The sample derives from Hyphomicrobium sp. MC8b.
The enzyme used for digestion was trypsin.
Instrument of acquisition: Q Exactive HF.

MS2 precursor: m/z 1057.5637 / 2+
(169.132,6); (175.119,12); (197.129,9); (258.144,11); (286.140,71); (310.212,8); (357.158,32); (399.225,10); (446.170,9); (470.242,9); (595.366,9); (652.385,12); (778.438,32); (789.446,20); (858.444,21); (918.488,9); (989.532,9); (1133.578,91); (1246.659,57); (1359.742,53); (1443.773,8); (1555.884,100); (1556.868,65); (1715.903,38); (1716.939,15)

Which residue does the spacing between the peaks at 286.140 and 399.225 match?
Gap of 113.085 observed, consistent with residue mass 113.084 for leucine or isoleucine (L/I).

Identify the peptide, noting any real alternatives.
DGLIC[+57.0215]PVLIGSAEHGHGILR
Estimated confidence: 99%

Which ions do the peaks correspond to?
y1 175.119, y5 595.366, y6 652.385, y7 789.446, y8 918.488, y9 989.532, y11 1133.578, y12 1246.659, y13 1359.742, y15 1555.884, y15++ 778.438, y16 1715.903, y16++ 858.444, b3 286.140, b4 399.225, a3 258.144, internal-PV-CO 169.132, internal-PV 197.129, internal-PVL 310.212, internal-C[+57.0215]PV 357.158, internal-IC[+57.0215]PV 470.242